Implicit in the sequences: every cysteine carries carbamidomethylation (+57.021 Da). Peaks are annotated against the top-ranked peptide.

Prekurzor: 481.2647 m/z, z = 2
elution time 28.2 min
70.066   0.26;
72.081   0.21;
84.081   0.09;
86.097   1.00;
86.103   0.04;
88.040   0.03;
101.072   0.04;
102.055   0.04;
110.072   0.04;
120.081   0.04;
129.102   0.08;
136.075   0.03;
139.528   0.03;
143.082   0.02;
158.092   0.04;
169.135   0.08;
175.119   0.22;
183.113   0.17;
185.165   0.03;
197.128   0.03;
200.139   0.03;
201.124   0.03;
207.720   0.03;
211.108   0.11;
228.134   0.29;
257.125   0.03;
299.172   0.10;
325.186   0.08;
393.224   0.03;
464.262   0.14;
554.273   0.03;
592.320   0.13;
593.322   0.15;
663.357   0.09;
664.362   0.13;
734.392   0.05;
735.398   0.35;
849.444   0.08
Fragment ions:
- 175.119: y_1 +R
- 393.224: y_3 +AF
- 464.262: y_4 +A
- 592.320: y_5 +Q
- 663.357: y_6 +A
- 734.392: y_7 +A
- 228.134: b_2 +LN
- 299.172: b_3 +A
- 158.092: y_1-NH3
- 211.108: b_2-NH3
- 200.139: a_2
- 143.082: internal-AA
- 257.125: internal-NAA
- 86.097: L/I immonium
- 101.072: Q immonium
- 120.081: F immonium
Best candidate: LNAAQAAFR
Estimated confidence: 0.99
Could also be: none close
Mods: none | Chemical formula: C42H68N14O12 | Theoretical neutral mass: 960.5141 Da | Bonds covered: 6 of 8 | Measured neutral mass: 960.515 Da

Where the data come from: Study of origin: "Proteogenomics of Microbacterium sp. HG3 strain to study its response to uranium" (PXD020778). The sample under study is from Microbacterium sp. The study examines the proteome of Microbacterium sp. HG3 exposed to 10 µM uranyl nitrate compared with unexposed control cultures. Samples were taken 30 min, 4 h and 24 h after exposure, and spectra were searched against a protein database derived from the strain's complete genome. The sample: strain: HG3. Enzyme used for proteolysis: trypsin. Recorded on Q Exactive HF.